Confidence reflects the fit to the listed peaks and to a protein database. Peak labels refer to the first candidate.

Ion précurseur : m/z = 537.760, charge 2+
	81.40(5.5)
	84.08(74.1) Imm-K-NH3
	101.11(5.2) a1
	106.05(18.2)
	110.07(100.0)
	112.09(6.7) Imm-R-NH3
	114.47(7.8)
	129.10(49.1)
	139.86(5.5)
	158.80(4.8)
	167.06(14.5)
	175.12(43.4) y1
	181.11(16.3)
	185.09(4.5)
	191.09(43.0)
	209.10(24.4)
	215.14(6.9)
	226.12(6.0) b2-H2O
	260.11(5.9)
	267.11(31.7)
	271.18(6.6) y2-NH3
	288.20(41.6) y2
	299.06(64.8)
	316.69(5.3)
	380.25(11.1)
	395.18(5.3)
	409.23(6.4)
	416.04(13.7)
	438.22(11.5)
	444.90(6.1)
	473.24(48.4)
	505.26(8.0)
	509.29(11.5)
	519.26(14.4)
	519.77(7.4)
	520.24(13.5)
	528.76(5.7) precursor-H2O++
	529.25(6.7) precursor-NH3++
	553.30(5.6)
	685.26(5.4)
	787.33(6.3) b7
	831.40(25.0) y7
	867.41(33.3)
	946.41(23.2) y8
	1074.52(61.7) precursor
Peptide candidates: {"KDANENDLR": "98%"}
Mods: none
Theoretical neutral mass: 1073.5102 Da
Share of listed intensity explained: 34%
Bond coverage: 4 of 8
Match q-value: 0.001
Protein's organism: Streptomyces rimosus
Observed mass: 1073.505 Da

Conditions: Sample organism: Streptomyces rimosus subsp. rimosus. Experimental condition: material: cells. Digestion protease: trypsin. The data come from Q Exactive HF. Fragment m/z values are singly charged equivalents where a charge could be assigned, and as recorded otherwise.